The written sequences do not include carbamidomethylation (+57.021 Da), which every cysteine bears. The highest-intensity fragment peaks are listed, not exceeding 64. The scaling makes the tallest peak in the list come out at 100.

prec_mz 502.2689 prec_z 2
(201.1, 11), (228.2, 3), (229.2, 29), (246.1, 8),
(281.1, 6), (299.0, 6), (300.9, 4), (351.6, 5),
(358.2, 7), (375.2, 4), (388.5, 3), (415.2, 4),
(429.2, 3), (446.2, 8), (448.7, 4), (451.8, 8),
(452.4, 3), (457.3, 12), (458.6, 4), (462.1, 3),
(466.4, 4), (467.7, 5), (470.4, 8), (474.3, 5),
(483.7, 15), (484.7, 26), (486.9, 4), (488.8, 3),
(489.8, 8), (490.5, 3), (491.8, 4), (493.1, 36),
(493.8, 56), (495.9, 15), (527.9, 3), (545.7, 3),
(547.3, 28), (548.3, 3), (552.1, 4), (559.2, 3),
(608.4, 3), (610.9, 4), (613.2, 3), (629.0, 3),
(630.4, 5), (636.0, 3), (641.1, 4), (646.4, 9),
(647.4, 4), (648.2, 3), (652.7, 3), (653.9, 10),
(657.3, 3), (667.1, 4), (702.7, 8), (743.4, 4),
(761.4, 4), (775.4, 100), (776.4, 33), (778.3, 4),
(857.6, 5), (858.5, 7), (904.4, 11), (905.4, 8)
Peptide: VEEVTAEVK - 99%
Chemical formula: C43H74N10O17 | Precursor mass error: -0.1 ppm | Intensity explained: 47% | Backbone bonds with an ion: 6 of 8 | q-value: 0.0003 | Protein match: H15 domain-containing protein (KP509_16G062000, A0A8T2T0U7) | Precursor neutral mass: 1002.523 Da
Assigned peaks: a2 (201.1) | y2-H2O (228.2) | b2 or y2-NH3 (229.2) | y3 (375.2) | y4 (446.2) | b4 (457.3) | precursor-H2O++ (493.1) | y5 (547.3) | y5 13C (548.3) | y6 (646.4) | y6 13C (647.4) | y7 (775.4) | y7 13C (776.4) | y8 (904.4)

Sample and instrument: Organism: Ceratopteris richardii. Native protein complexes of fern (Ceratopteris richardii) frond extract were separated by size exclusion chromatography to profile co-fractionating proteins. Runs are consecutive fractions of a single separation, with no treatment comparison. Recorded for this sample: run type: fraction series; material: frond extract; extract: native extract, size exclusion chromatography. The peptides come from proteins digested with trypsin. Acquisition was done on Orbitrap Fusion. MS2 resolution: low (0.5 m/z tolerance).